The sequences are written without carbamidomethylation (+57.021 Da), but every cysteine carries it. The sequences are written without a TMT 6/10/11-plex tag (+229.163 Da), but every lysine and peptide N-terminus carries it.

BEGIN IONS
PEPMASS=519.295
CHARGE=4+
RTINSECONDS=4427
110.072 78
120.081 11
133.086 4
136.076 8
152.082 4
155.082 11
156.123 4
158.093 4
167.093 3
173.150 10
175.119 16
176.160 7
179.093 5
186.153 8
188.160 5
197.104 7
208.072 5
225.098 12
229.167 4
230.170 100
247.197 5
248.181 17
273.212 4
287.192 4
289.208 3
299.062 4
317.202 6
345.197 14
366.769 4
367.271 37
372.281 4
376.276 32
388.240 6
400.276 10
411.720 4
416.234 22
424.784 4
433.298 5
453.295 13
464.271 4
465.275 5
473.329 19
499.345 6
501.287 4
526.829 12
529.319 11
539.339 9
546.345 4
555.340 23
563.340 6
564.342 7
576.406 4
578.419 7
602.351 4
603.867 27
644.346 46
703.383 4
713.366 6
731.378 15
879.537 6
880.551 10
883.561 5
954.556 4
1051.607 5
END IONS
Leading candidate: DALDSHPGFGDKK (confidence 99%)
Mods: only the fixed ones
Formula: C84[13C]12H151N20[15N]3O27
Intensity explained: 65%
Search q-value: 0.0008
Precursor neutral mass: 2073.151 Da
Order not shown by the fragments: none
Fragment assignments:
| m/z | ion |
|---|---|
| 110.072 | Imm-H |
| 120.081 | Imm-F |
| 155.082 | internal PG |
| 197.104 | internal SH-CO |
| 225.098 | internal SH |
| 230.170 | tag ion |
| 317.202 | a1 |
| 345.197 | b1 |
| 367.271 | y2^2 |
| 376.276 | y1 |
| 388.240 | a2 |
| 416.234 | b2 |
| 424.784 | y3^2 |
| 453.295 | y4^2 |
| 526.829 | y5^2 |
| 529.319 | b3 |
| 555.340 | y6^2 |
| 603.867 | y7^2 |
| 644.346 | b4 |
| 703.383 | a5 |
| 713.366 | b5-H2O |
| 731.378 | b5 |

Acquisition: This one is from Emiliania huxleyi. Proteins were digested with trypsin. Data were collected with HCD fragmentation on Q Exactive HF.